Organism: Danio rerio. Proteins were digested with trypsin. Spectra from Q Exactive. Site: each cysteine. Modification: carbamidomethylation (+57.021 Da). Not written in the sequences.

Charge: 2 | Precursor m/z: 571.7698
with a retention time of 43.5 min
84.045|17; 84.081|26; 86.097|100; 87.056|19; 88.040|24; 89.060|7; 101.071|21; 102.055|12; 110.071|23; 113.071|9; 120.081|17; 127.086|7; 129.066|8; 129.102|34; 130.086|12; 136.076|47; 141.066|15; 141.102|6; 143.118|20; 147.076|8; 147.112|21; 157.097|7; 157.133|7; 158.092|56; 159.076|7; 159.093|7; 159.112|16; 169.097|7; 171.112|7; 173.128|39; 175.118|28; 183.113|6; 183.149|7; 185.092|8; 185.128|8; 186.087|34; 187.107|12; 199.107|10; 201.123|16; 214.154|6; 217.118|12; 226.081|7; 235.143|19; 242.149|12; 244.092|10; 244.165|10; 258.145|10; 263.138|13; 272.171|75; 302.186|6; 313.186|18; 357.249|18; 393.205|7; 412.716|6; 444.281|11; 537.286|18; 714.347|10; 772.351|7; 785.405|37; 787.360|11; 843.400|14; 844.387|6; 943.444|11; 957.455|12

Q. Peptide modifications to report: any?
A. None to report.

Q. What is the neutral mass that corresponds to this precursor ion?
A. The m/z less the proton mass (1.00728), all multiplied by 2, is 1141.525 Da.

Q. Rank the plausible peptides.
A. NAGDPEDSPIK
Est. probability: 0.99

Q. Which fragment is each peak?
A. imm(L/I) 86.10, a2 158.09, y7 785.41, b2 186.09, y1-H2O 129.10, imm(K-NH3) 84.08, imm(D) 88.04, y1 147.11, a1 87.06, y3 357.25, imm(E-H2O) 84.05, y9 957.46, y1-NH3 130.09, imm(E) 102.06, y4 444.28, int. AGD 244.09, y7²⁺ 393.21, b3-NH3 226.08

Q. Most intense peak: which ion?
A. The m/z 86.097 peak is imm(L/I), meaning the immonium ion of leucine or isoleucine.

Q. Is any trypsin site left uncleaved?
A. Zero.